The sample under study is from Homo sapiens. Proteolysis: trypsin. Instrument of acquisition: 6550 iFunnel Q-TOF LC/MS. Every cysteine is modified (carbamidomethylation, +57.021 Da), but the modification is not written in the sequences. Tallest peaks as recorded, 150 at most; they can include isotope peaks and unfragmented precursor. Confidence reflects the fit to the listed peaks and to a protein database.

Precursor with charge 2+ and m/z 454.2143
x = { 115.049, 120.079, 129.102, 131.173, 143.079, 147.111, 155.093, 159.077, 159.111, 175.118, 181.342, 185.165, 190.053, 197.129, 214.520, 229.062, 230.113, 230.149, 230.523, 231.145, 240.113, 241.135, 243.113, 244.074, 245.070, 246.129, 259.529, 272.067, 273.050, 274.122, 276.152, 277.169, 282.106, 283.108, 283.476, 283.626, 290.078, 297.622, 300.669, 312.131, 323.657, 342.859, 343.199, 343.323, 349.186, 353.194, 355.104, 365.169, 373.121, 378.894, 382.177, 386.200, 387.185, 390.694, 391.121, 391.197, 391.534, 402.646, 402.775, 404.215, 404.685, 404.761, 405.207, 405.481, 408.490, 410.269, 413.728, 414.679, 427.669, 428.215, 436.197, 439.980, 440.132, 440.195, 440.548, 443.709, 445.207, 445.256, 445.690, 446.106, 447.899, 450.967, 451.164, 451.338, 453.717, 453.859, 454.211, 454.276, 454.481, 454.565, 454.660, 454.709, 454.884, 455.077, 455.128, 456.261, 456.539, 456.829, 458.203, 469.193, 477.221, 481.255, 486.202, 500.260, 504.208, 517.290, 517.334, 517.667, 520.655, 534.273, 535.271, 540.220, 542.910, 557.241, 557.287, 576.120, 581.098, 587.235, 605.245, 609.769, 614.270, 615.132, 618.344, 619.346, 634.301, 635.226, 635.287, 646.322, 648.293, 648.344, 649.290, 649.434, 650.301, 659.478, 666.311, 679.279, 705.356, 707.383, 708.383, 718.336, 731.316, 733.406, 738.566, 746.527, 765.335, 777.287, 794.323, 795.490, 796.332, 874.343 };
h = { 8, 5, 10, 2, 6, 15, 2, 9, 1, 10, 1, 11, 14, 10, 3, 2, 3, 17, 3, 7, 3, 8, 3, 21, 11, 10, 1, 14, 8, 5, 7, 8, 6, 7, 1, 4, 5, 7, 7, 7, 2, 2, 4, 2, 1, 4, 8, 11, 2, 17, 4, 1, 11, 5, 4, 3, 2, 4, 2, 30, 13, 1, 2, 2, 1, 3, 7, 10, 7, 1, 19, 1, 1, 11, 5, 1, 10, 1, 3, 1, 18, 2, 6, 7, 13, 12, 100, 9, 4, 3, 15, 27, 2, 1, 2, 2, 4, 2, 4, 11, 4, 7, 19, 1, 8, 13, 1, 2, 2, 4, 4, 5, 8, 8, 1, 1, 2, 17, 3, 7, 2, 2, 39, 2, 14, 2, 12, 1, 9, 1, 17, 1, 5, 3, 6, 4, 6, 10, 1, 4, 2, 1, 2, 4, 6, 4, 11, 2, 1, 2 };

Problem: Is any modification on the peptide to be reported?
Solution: The answer is no.

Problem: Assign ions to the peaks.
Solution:
y1: 147.111
y2: 276.152
y3: 404.215
y4: 517.290
y5: 618.344
b2: 290.078
b3: 391.121
b4: 504.208
y1-H2O: 129.102
y3-H2O: 386.200
y3-NH3: 387.185
y4-NH3: 500.260
y5-H2O 2+: 300.669
b2-H2O: 272.067
b3-H2O: 373.121
b4-H2O: 486.202
prec-H2O 2+: 445.207
prec-NH3 2+: 445.690
prec 2+: 454.211
y5 iso1: 619.346

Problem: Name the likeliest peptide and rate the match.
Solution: ECTIQEK (high)

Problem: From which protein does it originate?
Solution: PHD finger-like domain-containing protein 5A (PHF5A, Q7RTV0), residues 74 to 80.

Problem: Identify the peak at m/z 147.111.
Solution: The annotation at m/z 147.111 is y1, which stands for the last residue (K), charge 1+.

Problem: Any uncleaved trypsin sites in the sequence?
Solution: Zero.

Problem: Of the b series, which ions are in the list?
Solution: b2, b3 and b4.